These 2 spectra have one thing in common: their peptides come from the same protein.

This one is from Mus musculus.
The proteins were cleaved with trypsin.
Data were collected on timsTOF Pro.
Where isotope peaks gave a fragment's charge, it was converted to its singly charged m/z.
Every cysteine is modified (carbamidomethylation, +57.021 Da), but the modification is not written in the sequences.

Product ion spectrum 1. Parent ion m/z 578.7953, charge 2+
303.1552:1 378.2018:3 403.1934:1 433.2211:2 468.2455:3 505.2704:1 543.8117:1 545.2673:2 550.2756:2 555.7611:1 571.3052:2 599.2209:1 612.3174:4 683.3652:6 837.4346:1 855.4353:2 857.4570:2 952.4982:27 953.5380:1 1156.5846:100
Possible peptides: {"GFPTAAHTGAAR": 0.99}
Peak assignments: 612.32 (y6), 855.44 (y9), 952.50 (y10), 550.28 (y11^2+), 403.19 (b4), 545.27 (b6), 837.43 (y9-18)

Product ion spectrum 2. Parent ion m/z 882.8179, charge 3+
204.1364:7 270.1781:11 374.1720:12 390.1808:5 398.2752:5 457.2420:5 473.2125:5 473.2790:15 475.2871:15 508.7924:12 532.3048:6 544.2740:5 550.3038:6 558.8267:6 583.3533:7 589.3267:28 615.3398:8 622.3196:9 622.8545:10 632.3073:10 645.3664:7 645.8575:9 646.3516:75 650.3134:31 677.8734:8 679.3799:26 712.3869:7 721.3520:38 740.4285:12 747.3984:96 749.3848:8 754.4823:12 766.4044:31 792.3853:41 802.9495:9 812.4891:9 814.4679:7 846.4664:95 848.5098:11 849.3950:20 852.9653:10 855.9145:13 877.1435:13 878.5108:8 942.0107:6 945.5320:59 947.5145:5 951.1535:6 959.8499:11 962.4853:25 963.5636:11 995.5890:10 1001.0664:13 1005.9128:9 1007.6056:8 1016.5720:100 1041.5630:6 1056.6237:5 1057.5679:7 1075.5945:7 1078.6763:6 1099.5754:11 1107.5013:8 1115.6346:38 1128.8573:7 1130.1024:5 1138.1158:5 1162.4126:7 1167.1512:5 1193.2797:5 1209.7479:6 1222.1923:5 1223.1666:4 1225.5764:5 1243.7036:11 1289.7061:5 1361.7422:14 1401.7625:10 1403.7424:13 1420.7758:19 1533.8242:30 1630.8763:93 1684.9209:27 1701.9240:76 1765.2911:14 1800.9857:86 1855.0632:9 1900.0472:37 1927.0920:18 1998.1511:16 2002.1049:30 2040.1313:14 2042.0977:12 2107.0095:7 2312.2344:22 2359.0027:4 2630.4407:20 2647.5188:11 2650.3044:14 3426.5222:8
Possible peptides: {"TGQSYLAAGLLK[+86.0368]NQVAVVTGGGTGIGK": 0.90}
Peak assignments: 204.14 (y2), 475.29 (y5), 532.30 (y6), 589.33 (y7), 646.35 (y8), 747.40 (y9), 846.47 (y10), 945.53 (y11), 473.28 (y11^2+), 1016.57 (y12), 508.79 (y12^2+), 1115.63 (y13), 1243.70 (y14), 679.38 (y15^2+), 1855.06 (y19), 963.56 (y20^2+), 374.17 (b4), 650.31 (b6), 721.35 (b7), 792.39 (b8), 849.40 (b9), 962.49 (b10), 1075.59 (b11), 1289.71 (b12), 645.37 (b12^2+), 1403.74 (b13), 766.40 (b14^2+), 1630.88 (b15), 1701.92 (b16), 1800.99 (b17), 1900.05 (b18), 1001.07 (b19^2+), 632.31 (b6-18), 1057.57 (b11-18), 1684.92 (b16-17), 942.01 (b18-17^2+), 2040.13 (b20-18), 2312.23 (b24-18), 622.32 (a6), 877.14 (precursor-17^3+), 457.24 (internal K[+86.0368]NQ)

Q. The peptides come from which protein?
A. Peroxisomal trans-2-enoyl-CoA reductase (Pecr, Q99MZ7).

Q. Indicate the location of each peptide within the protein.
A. TGQSYLAAGLLKNQVAVVTGGGTGIGK (6-32), GFPTAAHTGAAR (164-175).

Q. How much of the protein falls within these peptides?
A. The protein has 303 residues and they cover 39 of them (13%).